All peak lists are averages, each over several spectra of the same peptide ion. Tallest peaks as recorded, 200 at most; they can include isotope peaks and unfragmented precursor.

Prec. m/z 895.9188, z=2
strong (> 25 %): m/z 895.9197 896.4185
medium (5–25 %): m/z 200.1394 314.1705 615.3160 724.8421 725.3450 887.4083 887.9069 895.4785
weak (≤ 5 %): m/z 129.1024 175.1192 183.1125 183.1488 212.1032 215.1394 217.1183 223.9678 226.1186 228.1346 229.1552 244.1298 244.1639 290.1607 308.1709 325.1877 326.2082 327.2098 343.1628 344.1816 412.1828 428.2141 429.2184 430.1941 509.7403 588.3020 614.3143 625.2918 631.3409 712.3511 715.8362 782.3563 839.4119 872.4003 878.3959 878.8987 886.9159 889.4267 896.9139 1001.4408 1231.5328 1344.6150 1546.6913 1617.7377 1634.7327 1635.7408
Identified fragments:
895.92,p++
896.42,p++ isotope
724.84,y11++
887.41,p-NH3++
725.35,y11++ isotope
887.91,p-NH3++ isotope
200.14,a2+
886.92,p-H2O++
175.12,y1+
344.18,int(LTE)
614.31,y4-NH3+
1231.53,y9-NH3+
228.13,b2+
896.91,p++ 2nd isotope
1546.69,y12-NH3+
215.14,int(LT)
1001.44,y7-NH3+
782.36,y12++
509.74,y7++
343.16,b3+
872.40,y6-NH3+
715.84,y11-H2O++
631.34,y4+
889.43,y6+
430.19,b4+
1344.62,y10-NH3+
412.18,b4-H2O+
Peptide: NIDSLTEEEENWRR (99%)
PTMs: none; Elemental formula: C74H115N23O29; Residues the ladder does not order: N1-I2, L5-E7, N11-R13

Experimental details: The biological source of the sample is Escherichia coli. Which fragmentation method? HCD.